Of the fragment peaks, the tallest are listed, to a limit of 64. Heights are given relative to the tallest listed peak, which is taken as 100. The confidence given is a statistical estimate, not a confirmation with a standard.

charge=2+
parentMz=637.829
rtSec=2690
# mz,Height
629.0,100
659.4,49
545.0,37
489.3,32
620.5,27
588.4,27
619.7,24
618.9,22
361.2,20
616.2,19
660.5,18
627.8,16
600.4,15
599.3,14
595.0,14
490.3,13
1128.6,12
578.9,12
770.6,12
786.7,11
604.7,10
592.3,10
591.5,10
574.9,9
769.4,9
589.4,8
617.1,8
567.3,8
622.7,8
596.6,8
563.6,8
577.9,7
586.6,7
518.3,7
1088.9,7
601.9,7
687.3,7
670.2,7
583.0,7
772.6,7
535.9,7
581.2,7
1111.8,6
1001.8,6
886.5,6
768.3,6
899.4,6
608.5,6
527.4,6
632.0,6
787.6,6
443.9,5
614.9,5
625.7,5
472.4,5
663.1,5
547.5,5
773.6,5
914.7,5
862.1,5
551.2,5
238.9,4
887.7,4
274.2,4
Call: DASDNLAVQTLK
Conf.: confident
Could also be: none in contention
Chemical formula: C53H91N15O21; Backbone bonds with an ion: 8 of 11; Protein's organism: Mus musculus; Neutral mass: 1273.643 Da
Marked peaks:
274.2 b3
361.2 y3 or a4
443.9 y8(2+)
472.4 y4-17
489.3 y4
490.3 y4 13C
545.0 y10(2+)
588.4 y5
589.4 y5 13C
599.3 b6-17
616.2 b6
617.1 b6 13C
629.0 precursor-18(2+)
659.4 y6
660.5 y6 13C
670.2 b7-17
687.3 b7
768.3 b8-18
772.6 y7
886.5 y8
1128.6 b11

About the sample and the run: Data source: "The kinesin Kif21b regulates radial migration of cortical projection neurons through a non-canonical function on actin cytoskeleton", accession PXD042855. Source species: Mus musculus. The sample: material: brain cortex; time: embryonic day 18. Digestion of the proteins employed trypsin. These are CID spectra acquired on Orbitrap Exploris 480. The fragment scans are low resolution (about ±0.5 m/z).